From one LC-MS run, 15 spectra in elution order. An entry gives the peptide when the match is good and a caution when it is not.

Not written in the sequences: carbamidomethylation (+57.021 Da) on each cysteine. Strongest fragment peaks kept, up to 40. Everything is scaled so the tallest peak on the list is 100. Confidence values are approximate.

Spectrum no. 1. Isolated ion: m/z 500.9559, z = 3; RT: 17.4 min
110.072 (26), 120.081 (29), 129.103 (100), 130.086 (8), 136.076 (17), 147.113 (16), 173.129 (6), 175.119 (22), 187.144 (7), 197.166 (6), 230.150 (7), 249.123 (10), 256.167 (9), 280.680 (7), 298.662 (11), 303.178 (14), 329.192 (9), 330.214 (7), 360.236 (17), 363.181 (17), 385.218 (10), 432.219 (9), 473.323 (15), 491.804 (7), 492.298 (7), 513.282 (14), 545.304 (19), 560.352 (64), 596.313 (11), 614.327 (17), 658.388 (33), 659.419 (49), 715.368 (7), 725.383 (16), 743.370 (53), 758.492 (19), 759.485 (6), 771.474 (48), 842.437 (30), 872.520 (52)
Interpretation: RVEQTEVVSIGKR
Estimated probability: 0.99
Formula: C63H113N21O21; Theoretical neutral mass: 1499.8420 Da; Precursor mass error: +2.6 ppm; Matched intensity: 47%; Bond coverage: 9 of 12; Stretches of unproven order: R1-E3, G11-K12
Labelled peaks:
110.072 26 none
120.081 29 b2-NH3²⁺
129.103 100 none
130.086 8 none
136.076 17 none
147.113 16 none
173.129 6 none
175.119 22 y1
187.144 7 none
197.166 6 none
230.150 7 none
249.123 10 none
256.167 9 none
280.680 7 y5²⁺
298.662 11 b5-H2O²⁺
303.178 14 none
329.192 9 none
330.214 7 y6²⁺
360.236 17 y3
363.181 17 b6-H2O²⁺
385.218 10 b3
432.219 9 none
473.323 15 y4
491.804 7 none
492.298 7 none
513.282 14 b4
545.304 19 none
560.352 64 y5
596.313 11 b5-H2O
614.327 17 b5
658.388 33 none
659.419 49 y6
715.368 7 none
725.383 16 none
743.370 53 b6
758.492 19 y7
759.485 6 none
771.474 48 none
842.437 30 b7
872.520 52 none
Probable co-eluting peptide: KTILIEQR, charge 2, m/z 500.81; its peaks: 230.150 = b2; 303.178 = y2; 432.219 = y3; 545.304 = y4; 658.388 = y5; 771.474 = y6; 872.520 = y7

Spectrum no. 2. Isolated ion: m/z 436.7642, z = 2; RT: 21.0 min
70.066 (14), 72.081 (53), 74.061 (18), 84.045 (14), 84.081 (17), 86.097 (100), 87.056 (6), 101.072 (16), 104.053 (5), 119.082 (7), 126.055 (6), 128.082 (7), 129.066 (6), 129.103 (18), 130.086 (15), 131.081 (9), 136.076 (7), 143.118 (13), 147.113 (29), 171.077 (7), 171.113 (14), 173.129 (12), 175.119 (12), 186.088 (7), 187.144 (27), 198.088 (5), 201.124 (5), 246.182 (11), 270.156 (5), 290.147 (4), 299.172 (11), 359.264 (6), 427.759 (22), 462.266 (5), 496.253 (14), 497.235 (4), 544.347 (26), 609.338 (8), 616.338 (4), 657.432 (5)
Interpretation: QSLGQLVK
Estimated probability: 0.99
Formula: C38H69N11O12; Theoretical neutral mass: 871.5127 Da; Precursor mass error: +1.3 ppm; Matched intensity: 74%; Bond coverage: 5 of 7; Stretches of unproven order: Q1-S2, G4-Q5
Labelled peaks:
70.066 14 none
72.081 53 Imm-V
74.061 18 none
84.045 14 Imm-Q-NH3
84.081 17 Imm-K-NH3
86.097 100 Imm-L/I
87.056 6 none
101.072 16 a1
104.053 5 none
119.082 7 none
126.055 6 none
128.082 7 none
129.066 6 none
129.103 18 y1-H2O
130.086 15 y1-NH3
131.081 9 none
136.076 7 none
143.118 13 internal LG-CO
147.113 29 y1
171.077 7 none
171.113 14 internal LG
173.129 12 internal SL-CO
175.119 12 none
186.088 7 internal GQ
187.144 27 none
198.088 5 b2-H2O
201.124 5 internal SL
246.182 11 y2
270.156 5 none
290.147 4 none
299.172 11 internal LGQ
359.264 6 y3
427.759 22 precursor-H2O²⁺
462.266 5 none
496.253 14 b5-H2O
497.235 4 b5-NH3
544.347 26 y5
609.338 8 b6-H2O
616.338 4 none
657.432 5 y6

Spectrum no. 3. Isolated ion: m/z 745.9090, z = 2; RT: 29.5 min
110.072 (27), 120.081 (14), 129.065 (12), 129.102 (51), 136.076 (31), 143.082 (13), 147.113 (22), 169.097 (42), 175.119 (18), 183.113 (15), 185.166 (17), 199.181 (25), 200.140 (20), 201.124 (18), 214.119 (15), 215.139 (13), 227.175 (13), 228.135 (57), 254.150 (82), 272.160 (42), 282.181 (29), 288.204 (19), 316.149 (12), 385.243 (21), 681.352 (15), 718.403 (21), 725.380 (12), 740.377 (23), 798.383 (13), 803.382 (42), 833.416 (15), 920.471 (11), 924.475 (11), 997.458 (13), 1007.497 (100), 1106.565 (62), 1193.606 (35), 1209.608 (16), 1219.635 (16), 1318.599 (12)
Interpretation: GTIIVSSDGTNLSVK
Estimated probability: 0.90
Formula: C63H111N17O24; Theoretical neutral mass: 1489.7988 Da; Precursor mass error: +3.1 ppm; Matched intensity: 41%; Bond coverage: 6 of 14; Stretches of unproven order: G1-I3, S7-D8, G9-V14
Labelled peaks:
110.072 27 none
120.081 14 none
129.065 12 none
129.102 51 y1-H2O
136.076 31 none
143.082 13 none
147.113 22 y1
169.097 42 none
175.119 18 none
183.113 15 none
185.166 17 none
199.181 25 none
200.140 20 none
201.124 18 none
214.119 15 none
215.139 13 none
227.175 13 none
228.135 57 none
254.150 82 b3-H2O
272.160 42 b3
282.181 29 none
288.204 19 none
316.149 12 none
385.243 21 b4
681.352 15 none
718.403 21 y7
725.380 12 none
740.377 23 none
798.383 13 none
803.382 42 none
833.416 15 none
920.471 11 y9
924.475 11 none
997.458 13 none
1007.497 100 y10
1106.565 62 y11
1193.606 35 none
1209.608 16 none
1219.635 16 y12
1318.599 12 none

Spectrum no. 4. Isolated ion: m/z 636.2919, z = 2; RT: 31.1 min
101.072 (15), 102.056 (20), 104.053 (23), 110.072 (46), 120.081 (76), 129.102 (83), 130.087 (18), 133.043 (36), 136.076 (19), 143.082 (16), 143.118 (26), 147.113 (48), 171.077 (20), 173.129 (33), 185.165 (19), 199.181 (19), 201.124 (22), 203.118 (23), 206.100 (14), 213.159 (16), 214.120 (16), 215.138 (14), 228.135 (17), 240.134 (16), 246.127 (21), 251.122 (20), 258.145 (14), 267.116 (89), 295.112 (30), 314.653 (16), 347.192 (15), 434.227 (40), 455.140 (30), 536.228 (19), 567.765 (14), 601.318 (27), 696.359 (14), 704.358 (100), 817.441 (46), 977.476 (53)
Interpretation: M[Oxidation]FCIGNVSAEK
Estimated probability: 0.99
Formula: C53H86N14O18S2; Theoretical neutral mass: 1270.5686 Da; Precursor mass error: +0.5 ppm; Matched intensity: 61%; Bond coverage: 6 of 10; Stretches of unproven order: M1-F2, G5-V7, A9-E10
Labelled peaks:
101.072 15 none
102.056 20 Imm-E
104.053 23 Imm-M
110.072 46 none
120.081 76 Imm-F
129.102 83 y1-H2O
130.087 18 y1-NH3
133.043 36 Imm-C(cam)
136.076 19 none
143.082 16 none
143.118 26 none
147.113 48 y1
171.077 20 none
173.129 33 none
185.165 19 none
199.181 19 none
201.124 22 none
203.118 23 none
206.100 14 none
213.159 16 none
214.120 16 internal NV
215.138 14 none
228.135 17 none
240.134 16 none
246.127 21 none
251.122 20 none
258.145 14 y2-H2O
267.116 89 a2
295.112 30 b2
314.653 16 none
347.192 15 y3
434.227 40 y4
455.140 30 b3
536.228 19 none
567.765 14 none
601.318 27 none
696.359 14 none
704.358 100 y7
817.441 46 y8
977.476 53 y9

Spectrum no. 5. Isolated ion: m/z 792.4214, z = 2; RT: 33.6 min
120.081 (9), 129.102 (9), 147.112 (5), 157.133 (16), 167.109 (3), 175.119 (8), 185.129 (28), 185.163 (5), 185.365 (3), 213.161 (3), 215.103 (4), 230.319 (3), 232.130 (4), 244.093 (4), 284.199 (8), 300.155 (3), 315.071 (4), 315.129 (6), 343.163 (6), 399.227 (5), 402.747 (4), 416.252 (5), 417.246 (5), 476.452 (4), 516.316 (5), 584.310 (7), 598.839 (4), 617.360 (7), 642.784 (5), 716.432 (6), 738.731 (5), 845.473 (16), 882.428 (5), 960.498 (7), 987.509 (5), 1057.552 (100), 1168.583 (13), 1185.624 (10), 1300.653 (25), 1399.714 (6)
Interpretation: ALVDQPDEVTVIER
Estimated probability: 0.99
Formula: C68H114N18O25; Theoretical neutral mass: 1582.8203 Da; Precursor mass error: +5.0 ppm; Matched intensity: 78%; Bond coverage: 11 of 13; Stretches of unproven order: A1-L2, I12-E13
Labelled peaks:
120.081 9 none
129.102 9 none
147.112 5 none
157.133 16 a2
167.109 3 none
175.119 8 y1
185.129 28 b2
185.163 5 internal LV-CO
185.365 3 none
213.161 3 internal LV
215.103 4 internal VD
230.319 3 none
232.130 4 none
244.093 4 internal DQ
284.199 8 b3
300.155 3 none
315.071 4 none
315.129 6 none
343.163 6 internal VDQ
399.227 5 b4
402.747 4 none
416.252 5 none
417.246 5 y3
476.452 4 none
516.316 5 y4
584.310 7 y10-H2O²⁺
598.839 4 none
617.360 7 y5
642.784 5 none
716.432 6 y6
738.731 5 none
845.473 16 y7
882.428 5 none
960.498 7 y8
987.509 5 none
1057.552 100 y9
1168.583 13 y10-NH3
1185.624 10 y10
1300.653 25 y11
1399.714 6 y12

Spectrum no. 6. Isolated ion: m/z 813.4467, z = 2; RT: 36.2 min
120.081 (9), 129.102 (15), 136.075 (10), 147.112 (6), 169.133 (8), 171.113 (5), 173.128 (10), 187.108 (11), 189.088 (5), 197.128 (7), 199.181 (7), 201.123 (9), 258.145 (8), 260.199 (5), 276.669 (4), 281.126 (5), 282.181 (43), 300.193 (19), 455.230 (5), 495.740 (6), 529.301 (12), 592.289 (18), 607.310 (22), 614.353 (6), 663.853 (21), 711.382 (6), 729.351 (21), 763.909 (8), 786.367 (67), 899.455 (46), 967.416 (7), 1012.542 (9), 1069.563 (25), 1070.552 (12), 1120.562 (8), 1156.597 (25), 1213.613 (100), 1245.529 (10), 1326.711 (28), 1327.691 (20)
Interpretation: VSIIGSGLIGHSGMAAR
Estimated probability: 0.99
Formula: C69H120N22O21S; Theoretical neutral mass: 1624.8719 Da; Precursor mass error: +4.3 ppm; Matched intensity: 76%; Bond coverage: 11 of 16; Stretches of unproven order: S12-R17
Labelled peaks:
120.081 9 none
129.102 15 none
136.075 10 none
147.112 6 none
169.133 8 none
171.113 5 internal IG
173.128 10 internal SI-CO
187.108 11 b2
189.088 5 none
197.128 7 none
199.181 7 none
201.123 9 internal SI
258.145 8 internal IGS
260.199 5 none
276.669 4 none
281.126 5 none
282.181 43 b3-H2O
300.193 19 b3
455.230 5 none
495.740 6 none
529.301 12 none
592.289 18 y6
607.310 22 y13²⁺
614.353 6 b7
663.853 21 y14²⁺
711.382 6 y15-H2O²⁺
729.351 21 y7
763.909 8 y16²⁺
786.367 67 y8
899.455 46 y9
967.416 7 none
1012.542 9 y10
1069.563 25 y11
1070.552 12 none
1120.562 8 none
1156.597 25 y12
1213.613 100 y13
1245.529 10 none
1326.711 28 y14
1327.691 20 none

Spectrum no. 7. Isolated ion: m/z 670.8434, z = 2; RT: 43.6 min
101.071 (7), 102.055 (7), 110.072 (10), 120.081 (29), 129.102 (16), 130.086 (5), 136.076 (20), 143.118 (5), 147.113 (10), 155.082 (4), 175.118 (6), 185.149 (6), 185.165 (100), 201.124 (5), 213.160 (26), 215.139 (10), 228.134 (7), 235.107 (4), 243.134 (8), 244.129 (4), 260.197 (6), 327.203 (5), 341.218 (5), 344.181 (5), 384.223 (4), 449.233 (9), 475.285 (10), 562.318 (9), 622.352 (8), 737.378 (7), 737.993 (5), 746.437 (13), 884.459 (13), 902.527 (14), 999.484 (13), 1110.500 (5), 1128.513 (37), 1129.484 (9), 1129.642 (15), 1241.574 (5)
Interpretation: VIEDFDFSQLK
Estimated probability: 0.99
Formula: C62H93N13O20; Theoretical neutral mass: 1339.6660 Da; Precursor mass error: +4.7 ppm; Matched intensity: 66%; Bond coverage: 8 of 10; Stretches of unproven order: V1-I2, S8-Q9
Labelled peaks:
101.071 7 Imm-Q
102.055 7 Imm-E
110.072 10 none
120.081 29 Imm-F
129.102 16 y1-H2O
130.086 5 y1-NH3
136.076 20 none
143.118 5 none
147.113 10 y1
155.082 4 none
175.118 6 none
185.149 6 none
185.165 100 a2
201.124 5 none
213.160 26 b2
215.139 10 internal IE-CO
228.134 7 none
235.107 4 internal FS
243.134 8 internal IE
244.129 4 none
260.197 6 y2
327.203 5 none
341.218 5 none
344.181 5 none
384.223 4 none
449.233 9 none
475.285 10 y4
562.318 9 none
622.352 8 y5
737.378 7 y6
737.993 5 none
746.437 13 none
884.459 13 y7
902.527 14 none
999.484 13 y8
1110.500 5 y9-H2O
1128.513 37 y9
1129.484 9 none
1129.642 15 none
1241.574 5 none
Probable co-eluting peptide: VLGGLGVAIISTNK, charge 2, m/z 671.41; its peaks: 327.203 = b4; 449.233 = y4; 562.318 = y5; 746.437 = y7; 902.527 = y9

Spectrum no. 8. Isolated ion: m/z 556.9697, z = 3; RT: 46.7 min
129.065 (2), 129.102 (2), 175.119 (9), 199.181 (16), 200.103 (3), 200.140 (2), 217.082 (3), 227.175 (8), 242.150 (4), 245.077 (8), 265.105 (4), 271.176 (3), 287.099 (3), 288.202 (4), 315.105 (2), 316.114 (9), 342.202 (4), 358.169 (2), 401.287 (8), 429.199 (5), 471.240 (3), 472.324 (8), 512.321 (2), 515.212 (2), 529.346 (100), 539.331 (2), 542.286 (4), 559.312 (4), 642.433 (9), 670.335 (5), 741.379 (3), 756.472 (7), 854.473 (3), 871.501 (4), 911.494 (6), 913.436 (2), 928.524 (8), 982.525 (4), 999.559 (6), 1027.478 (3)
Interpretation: LLDEAQAGDNIGALLR
Estimated probability: 0.99
Formula: C71H121N21O25; Theoretical neutral mass: 1667.8842 Da; Precursor mass error: +1.8 ppm; Matched intensity: 93%; Bond coverage: 14 of 15; Stretches of unproven order: none
Labelled peaks:
129.065 2 internal AG
129.102 2 none
175.119 9 y1
199.181 16 a2
200.103 3 internal AQ
200.140 2 none
217.082 3 internal DE-CO
227.175 8 b2
242.150 4 internal IGA
245.077 8 internal DE
265.105 4 none
271.176 3 y2-NH3
287.099 3 internal GDN
288.202 4 y2
315.105 2 none
316.114 9 internal DEA
342.202 4 b3
358.169 2 none
401.287 8 y3
429.199 5 internal LDEA
471.240 3 b4
472.324 8 y4
512.321 2 y5-NH3
515.212 2 none
529.346 100 y5
539.331 2 none
542.286 4 b5
559.312 4 none
642.433 9 y6
670.335 5 b6
741.379 3 b7
756.472 7 y7
854.473 3 y8-NH3
871.501 4 y8
911.494 6 y9-NH3
913.436 2 b9
928.524 8 y9
982.525 4 y10-NH3
999.559 6 y10
1027.478 3 b10

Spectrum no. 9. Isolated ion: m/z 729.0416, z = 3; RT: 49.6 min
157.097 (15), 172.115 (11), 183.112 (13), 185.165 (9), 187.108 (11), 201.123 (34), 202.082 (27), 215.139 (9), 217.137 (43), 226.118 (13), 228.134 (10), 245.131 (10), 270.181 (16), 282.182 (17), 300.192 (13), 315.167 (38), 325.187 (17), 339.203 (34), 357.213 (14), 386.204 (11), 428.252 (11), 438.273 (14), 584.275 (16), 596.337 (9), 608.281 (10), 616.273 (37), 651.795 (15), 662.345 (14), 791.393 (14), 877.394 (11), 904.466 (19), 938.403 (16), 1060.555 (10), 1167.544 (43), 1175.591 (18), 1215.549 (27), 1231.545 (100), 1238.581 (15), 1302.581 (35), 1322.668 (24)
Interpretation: GVISVLSNIAPQETHDM[Oxidation]VMK
Estimated probability: 0.50
Next best: GVISVLSNIAPQETHDMVM[Oxidation]K, probability 0.40
The peaks do not settle the modification site.
Labelled peaks (top candidate):
157.097 15 b2
172.115 11 none
183.112 13 none
185.165 9 none
187.108 11 none
201.123 34 none
202.082 27 none
215.139 9 none
217.137 43 none
226.118 13 none
228.134 10 none
245.131 10 none
270.181 16 b3
282.182 17 internal IAP
300.192 13 internal VIS
315.167 38 internal LSN
325.187 17 none
339.203 34 b4-H2O
357.213 14 b4
386.204 11 internal SNIA
428.252 11 internal LSNI
438.273 14 b5-H2O
584.275 16 y10-CH4SO²⁺
596.337 9 none
608.281 10 none
616.273 37 y10²⁺
651.795 15 y11²⁺
662.345 14 none
791.393 14 none
877.394 11 y7
904.466 19 none
938.403 16 none
1060.555 10 none
1167.544 43 y10-CH4SO
1175.591 18 none
1215.549 27 none
1231.545 100 y10
1238.581 15 y11-CH4SO
1302.581 35 y11
1322.668 24 none

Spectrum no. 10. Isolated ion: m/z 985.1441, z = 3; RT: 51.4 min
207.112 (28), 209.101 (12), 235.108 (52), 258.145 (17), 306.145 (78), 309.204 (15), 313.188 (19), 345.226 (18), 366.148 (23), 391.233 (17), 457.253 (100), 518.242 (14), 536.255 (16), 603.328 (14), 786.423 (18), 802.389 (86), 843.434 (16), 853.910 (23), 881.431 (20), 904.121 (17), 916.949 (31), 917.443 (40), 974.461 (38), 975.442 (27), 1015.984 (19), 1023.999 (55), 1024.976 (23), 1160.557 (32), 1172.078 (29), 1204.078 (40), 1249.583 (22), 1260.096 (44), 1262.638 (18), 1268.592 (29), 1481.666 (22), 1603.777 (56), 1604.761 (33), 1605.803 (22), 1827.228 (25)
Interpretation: YAAIQSGIM[Oxidation]LTVHAYTGDQMTLDGPQR
Estimated probability: 0.85
Next best: YAAIQSGIMLTVHAYTGDQM[Oxidation]TLDGPQR, probability 0.05
The peaks do not settle the modification site.
Formula: C127H201N35O42S2; Theoretical neutral mass: 2952.4110 Da; Precursor mass error: -0.2 ppm; Matched intensity: 42%; Bond coverage: 8 of 26; Stretches of unproven order: Y1-A2, I4-Q5, S6-A14, Y15-G17, D18-Q19, T21-D23, G24-R27
Labelled peaks (top candidate):
207.112 28 a2
209.101 12 none
235.108 52 b2
258.145 17 internal SGI
306.145 78 b3
309.204 15 none
313.188 19 internal AIQ
345.226 18 none
366.148 23 none
391.233 17 none
457.253 100 y4
518.242 14 none
536.255 16 none
603.328 14 none
786.423 18 y7
802.389 86 none
843.434 16 none
853.910 23 none
881.431 20 none
904.121 17 none
916.949 31 none
917.443 40 y8
974.461 38 none
975.442 27 none
1015.984 19 none
1023.999 55 none
1024.976 23 none
1160.557 32 y10
1172.078 29 y22-CH4SO²⁺
1204.078 40 y22²⁺
1249.583 22 none
1260.096 44 none
1262.638 18 none
1268.592 29 b24-H2O²⁺
1481.666 22 y13
1603.777 56 none
1604.761 33 none
1605.803 22 none
1827.228 25 none

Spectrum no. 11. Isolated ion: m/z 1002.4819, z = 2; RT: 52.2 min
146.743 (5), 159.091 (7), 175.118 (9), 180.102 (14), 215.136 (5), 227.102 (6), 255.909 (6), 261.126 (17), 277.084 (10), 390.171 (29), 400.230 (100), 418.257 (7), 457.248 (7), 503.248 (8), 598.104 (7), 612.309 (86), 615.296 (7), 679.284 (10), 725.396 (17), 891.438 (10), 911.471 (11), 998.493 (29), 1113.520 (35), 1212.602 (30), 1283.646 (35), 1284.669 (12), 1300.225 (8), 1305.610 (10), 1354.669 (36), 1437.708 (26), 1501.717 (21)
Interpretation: IM[Oxidation]ELM[Oxidation]AAVDSWIPDPQR
Estimated probability: 0.99
Formula: C87H138N22O28S2; Theoretical neutral mass: 2002.9492 Da; Precursor mass error: +0.0 ppm; Matched intensity: 83%; Bond coverage: 13 of 16; Stretches of unproven order: I1-M2, P13-D14, P15-Q16
Labelled peaks:
146.743 5 none
159.091 7 Imm-W
175.118 9 y1
180.102 14 none
215.136 5 none
227.102 6 none
255.909 6 none
261.126 17 b2
277.084 10 internal M[Oxidation]E
390.171 29 b3
400.230 100 y3
418.257 7 none
457.248 7 none
503.248 8 b4
598.104 7 none
612.309 86 y5
615.296 7 none
679.284 10 none
725.396 17 y6
891.438 10 b8
911.471 11 y7
998.493 29 y8
1113.520 35 y9
1212.602 30 y10
1283.646 35 y11
1284.669 12 none
1300.225 8 none
1305.610 10 none
1354.669 36 y12
1437.708 26 y13-CH4SO
1501.717 21 y13

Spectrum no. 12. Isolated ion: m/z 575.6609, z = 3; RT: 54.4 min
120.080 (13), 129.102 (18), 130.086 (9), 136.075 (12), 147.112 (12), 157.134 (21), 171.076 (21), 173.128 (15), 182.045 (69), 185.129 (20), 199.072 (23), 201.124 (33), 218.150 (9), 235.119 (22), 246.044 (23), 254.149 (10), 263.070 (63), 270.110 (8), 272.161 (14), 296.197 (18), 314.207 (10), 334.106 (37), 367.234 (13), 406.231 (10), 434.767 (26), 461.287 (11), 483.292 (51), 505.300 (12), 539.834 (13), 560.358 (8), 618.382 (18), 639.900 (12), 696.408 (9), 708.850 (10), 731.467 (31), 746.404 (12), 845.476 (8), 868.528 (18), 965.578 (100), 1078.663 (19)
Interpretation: DM[Oxidation]ALSILPHLLVTSAK
Estimated probability: 0.99
Formula: C77H133N19O23S; Theoretical neutral mass: 1723.9542 Da; Precursor mass error: +3.8 ppm; Matched intensity: 76%; Bond coverage: 12 of 15; Stretches of unproven order: D1-M2, S5-I6, T13-S14
Labelled peaks:
120.080 13 none
129.102 18 y1-H2O
130.086 9 y1-NH3
136.075 12 none
147.112 12 y1
157.134 21 internal AL-CO
171.076 21 none
173.128 15 none
182.045 69 none
185.129 20 internal AL
199.072 23 b2-CH4SO
201.124 33 y2-NH3
218.150 9 y2
235.119 22 internal PH
246.044 23 none
254.149 10 internal ALS-H2O
263.070 63 b2
270.110 8 b3-CH4SO
272.161 14 internal ALS
296.197 18 internal LSI-H2O
314.207 10 internal LSI
334.106 37 b3
367.234 13 none
406.231 10 y4
434.767 26 y8²⁺
461.287 11 internal ILPH
483.292 51 y9²⁺
505.300 12 y5
539.834 13 y10²⁺
560.358 8 internal PHLLV
618.382 18 y6
639.900 12 y12²⁺
696.408 9 none
708.850 10 none
731.467 31 y7
746.404 12 none
845.476 8 none
868.528 18 y8
965.578 100 y9
1078.663 19 y10

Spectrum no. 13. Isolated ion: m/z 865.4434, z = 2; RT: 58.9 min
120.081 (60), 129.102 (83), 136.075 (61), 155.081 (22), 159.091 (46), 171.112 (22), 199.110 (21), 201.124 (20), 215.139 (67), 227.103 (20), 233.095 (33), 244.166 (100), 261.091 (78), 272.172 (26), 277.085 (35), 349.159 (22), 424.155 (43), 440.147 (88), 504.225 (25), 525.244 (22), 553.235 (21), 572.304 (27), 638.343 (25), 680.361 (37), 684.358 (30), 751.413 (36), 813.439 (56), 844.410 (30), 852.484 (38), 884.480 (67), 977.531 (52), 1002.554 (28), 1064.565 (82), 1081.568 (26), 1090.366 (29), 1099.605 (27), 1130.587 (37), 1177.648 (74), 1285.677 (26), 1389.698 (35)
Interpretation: M[Oxidation]EYILSPSILSADFK
Estimated probability: 0.90
Formula: C79H124N16O25S; Theoretical neutral mass: 1728.8644 Da; Precursor mass error: +4.5 ppm; Matched intensity: 37%; Bond coverage: 6 of 14; Stretches of unproven order: M1-E2, P7-I9, L10-K15
Labelled peaks:
120.081 60 Imm-F
129.102 83 y1-H2O
136.075 61 Imm-Y
155.081 22 none
159.091 46 none
171.112 22 none
199.110 21 none
201.124 20 none
215.139 67 none
227.103 20 none
233.095 33 none
244.166 100 none
261.091 78 none
272.172 26 none
277.085 35 b2
349.159 22 none
424.155 43 none
440.147 88 b3
504.225 25 none
525.244 22 none
553.235 21 b4
572.304 27 none
638.343 25 none
680.361 37 y6
684.358 30 none
751.413 36 none
813.439 56 none
844.410 30 none
852.484 38 none
884.480 67 none
977.531 52 y9
1002.554 28 none
1064.565 82 y10
1081.568 26 none
1090.366 29 none
1099.605 27 b10-CH4SO
1130.587 37 none
1177.648 74 y11
1285.677 26 none
1389.698 35 none

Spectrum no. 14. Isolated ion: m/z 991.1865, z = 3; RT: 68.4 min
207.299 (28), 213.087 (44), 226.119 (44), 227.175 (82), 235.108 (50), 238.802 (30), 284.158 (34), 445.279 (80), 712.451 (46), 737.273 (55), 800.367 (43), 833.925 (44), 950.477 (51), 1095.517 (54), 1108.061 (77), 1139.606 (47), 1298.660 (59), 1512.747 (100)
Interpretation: LIITCGVSGAIQFVAGMDHSDQIIAINK
Estimated probability: 0.60
Labelled peaks:
207.299 28 none
213.087 44 none
226.119 44 none
227.175 82 b2
235.108 50 none
238.802 30 none
284.158 34 none
445.279 80 y4
712.451 46 none
737.273 55 none
800.367 43 none
833.925 44 none
950.477 51 none
1095.517 54 none
1108.061 77 y21²⁺
1139.606 47 none
1298.660 59 none
1512.747 100 y14

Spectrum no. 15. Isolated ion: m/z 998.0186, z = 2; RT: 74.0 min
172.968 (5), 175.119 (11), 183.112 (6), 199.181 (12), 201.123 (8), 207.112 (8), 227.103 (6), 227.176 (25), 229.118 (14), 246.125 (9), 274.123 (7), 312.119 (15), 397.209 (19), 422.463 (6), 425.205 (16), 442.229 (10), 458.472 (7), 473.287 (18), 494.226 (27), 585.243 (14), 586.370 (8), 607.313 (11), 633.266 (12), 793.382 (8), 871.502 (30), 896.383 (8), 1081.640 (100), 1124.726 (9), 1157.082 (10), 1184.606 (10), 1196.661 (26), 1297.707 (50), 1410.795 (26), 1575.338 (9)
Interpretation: [Gln->pyro-Glu]-QAELCITDPIGEVLGQIR
Estimated probability: 0.99
Formula: C86H143N23O29S; Theoretical neutral mass: 1994.0143 Da; Precursor mass error: +4.2 ppm; Matched intensity: 66%; Bond coverage: 10 of 17; Stretches of unproven order: Q1-E3, P9-I10, G11-V13, G15-I17
Labelled peaks:
172.968 5 none
175.119 11 y1
183.112 6 none
199.181 12 none
201.123 8 internal EV-CO
207.112 8 none
227.103 6 none
227.176 25 none
229.118 14 internal EV
246.125 9 none
274.123 7 internal LC
312.119 15 b3
397.209 19 a4
422.463 6 none
425.205 16 b4
442.229 10 none
458.472 7 none
473.287 18 y4
494.226 27 none
585.243 14 b5
586.370 8 y5
607.313 11 none
633.266 12 none
793.382 8 none
871.502 30 y8
896.383 8 b8-H2O
1081.640 100 y10
1124.726 9 none
1157.082 10 none
1184.606 10 none
1196.661 26 y11
1297.707 50 y12
1410.795 26 y13
1575.338 9 none

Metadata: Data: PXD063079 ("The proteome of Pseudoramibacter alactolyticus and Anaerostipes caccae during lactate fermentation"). Organisms in this study: Anaerostipes caccae and Pseudoramibacter alactolyticus. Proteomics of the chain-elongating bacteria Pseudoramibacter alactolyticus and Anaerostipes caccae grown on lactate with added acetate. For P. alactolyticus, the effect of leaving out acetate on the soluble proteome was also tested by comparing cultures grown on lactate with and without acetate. Mid-exponential cell pellets lysed by bead beating in deoxycholate/B-PER, TCA precipitation, reduction/alkylation, trypsin digestion, C18 tip cleanup; label-free nanoLC-MS/MS on Q Exactive, C18, positive mode, Top10 DDA. Sample conditions: material: cells; time: mid-exponential phase. The protease here was trypsin. Run on Q Exactive, fragmented with HCD.